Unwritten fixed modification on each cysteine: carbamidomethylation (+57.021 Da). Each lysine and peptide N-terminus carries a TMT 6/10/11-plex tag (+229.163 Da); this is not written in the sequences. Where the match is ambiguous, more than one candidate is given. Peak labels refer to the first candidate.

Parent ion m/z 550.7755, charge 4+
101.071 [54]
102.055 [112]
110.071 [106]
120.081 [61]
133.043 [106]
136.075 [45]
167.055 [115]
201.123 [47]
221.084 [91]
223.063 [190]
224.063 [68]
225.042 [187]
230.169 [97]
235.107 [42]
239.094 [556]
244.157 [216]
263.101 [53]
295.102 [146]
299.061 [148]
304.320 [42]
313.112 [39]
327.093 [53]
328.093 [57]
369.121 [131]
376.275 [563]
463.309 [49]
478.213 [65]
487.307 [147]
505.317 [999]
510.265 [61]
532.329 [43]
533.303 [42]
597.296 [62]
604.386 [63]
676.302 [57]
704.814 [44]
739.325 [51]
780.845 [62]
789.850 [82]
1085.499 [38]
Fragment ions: 376.275 y(1); 505.317 y(2); 604.386 y(3); 1085.499 b(7); 676.302 b(9)^2; 704.814 b(10)^2; 487.307 y(2)-H2O; 244.157 y(2)-H2O^2; 739.325 b(11)-H2O^2; 789.850 b(12)-H2O^2; 201.123 internal-TV; 101.071 imm(Q); 102.055 imm(E); 110.071 imm(H); 133.043 imm(C(cam)); 136.075 imm(Y); 230.169 tag ion
Candidates, best first:
1. SYSCQVMHEGSTVEK	90%
Elemental formula: C87[13C]8H152N22[15N]2O31S2; Mass error: +1.0 ppm; Matched intensity: 54%; Bond coverage: 6 of 14; Residues the ladder does not order: S1-M7, H8-E9, S11-T12

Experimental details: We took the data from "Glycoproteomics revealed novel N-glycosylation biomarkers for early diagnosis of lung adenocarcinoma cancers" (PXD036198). Taxonomy: Homo sapiens. Sample details: material: blood plasma; extract: HILIC-enriched N-glycopeptides, deglycosylated with PNGase F; mixed groups: stage I lung adenocarcinoma and healthy controls. enzyme=trypsin. The mass spectrometer used was Q Exactive HF, with HCD as the fragmentation method.